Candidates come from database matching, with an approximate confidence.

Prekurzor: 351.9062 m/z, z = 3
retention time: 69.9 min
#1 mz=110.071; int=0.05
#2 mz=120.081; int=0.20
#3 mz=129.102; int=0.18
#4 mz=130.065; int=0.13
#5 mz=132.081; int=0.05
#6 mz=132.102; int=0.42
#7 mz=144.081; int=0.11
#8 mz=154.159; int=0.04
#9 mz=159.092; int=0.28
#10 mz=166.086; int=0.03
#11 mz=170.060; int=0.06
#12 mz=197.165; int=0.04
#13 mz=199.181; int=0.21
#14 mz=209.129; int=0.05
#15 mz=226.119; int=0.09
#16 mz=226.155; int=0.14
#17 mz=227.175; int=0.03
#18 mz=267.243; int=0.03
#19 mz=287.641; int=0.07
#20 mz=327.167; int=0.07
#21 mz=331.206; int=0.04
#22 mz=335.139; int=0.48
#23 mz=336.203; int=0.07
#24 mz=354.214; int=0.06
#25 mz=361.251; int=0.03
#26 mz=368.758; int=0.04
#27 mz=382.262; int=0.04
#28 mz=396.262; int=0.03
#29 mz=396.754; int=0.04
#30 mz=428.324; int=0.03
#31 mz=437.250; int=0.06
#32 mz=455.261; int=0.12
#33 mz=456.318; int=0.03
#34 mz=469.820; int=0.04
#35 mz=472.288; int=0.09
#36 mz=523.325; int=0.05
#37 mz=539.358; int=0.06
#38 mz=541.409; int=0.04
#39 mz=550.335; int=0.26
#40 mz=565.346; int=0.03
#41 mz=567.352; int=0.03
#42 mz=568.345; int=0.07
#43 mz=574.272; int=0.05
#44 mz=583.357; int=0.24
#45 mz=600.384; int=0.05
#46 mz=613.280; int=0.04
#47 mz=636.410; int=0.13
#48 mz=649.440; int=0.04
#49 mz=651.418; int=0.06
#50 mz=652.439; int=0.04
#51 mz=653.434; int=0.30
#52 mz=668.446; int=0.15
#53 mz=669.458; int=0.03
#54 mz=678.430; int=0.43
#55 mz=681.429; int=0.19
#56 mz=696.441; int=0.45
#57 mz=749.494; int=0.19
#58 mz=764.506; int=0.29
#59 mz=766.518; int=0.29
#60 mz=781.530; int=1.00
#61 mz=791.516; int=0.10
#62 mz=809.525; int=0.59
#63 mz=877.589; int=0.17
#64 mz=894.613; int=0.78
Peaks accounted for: [(132.102, "y1"), (226.155, "b2"), (354.214, "b3"), (455.261, "b4"), (583.357, "b5"), (696.441, "b6"), (809.525, "b7"), (227.175, "y2-H2O"), (209.129, "b2-NH3"), (336.203, "b3-H2O"), (437.250, "b4-H2O"), (565.346, "b5-H2O"), (678.430, "b6-H2O"), (791.516, "b7-H2O"), (396.262, "b7-H2O++"), (396.754, "b7-NH3++"), (668.446, "a6"), (781.530, "a7"), (327.167, "int PQT"), (456.318, "int TKLL"), (568.345, "int PQTKL"), (681.429, "int PQTKLL")]
Putative IDs:
#1 KPQTKLLIL (almost certain)
Mods: none | Monoisotopic mass: 1052.6958 Da | Precursor mass error: +1.0 ppm | Bonds covered: 7 of 8 | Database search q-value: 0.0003 | Observed mass: 1052.697 Da | Order not shown by the fragments: K1-P2

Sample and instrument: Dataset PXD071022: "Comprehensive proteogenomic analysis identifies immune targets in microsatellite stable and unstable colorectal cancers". Taxonomy: Homo sapiens. The sample: material: primary tumor tissue (large intestine); clinical group: colorectal adenocarcinoma; extract: HLA class I peptides (W6/32 immunoprecipitation). Sample preparation did not include digestion with a protease. Measurements were performed with Orbitrap Ascend as the instrument.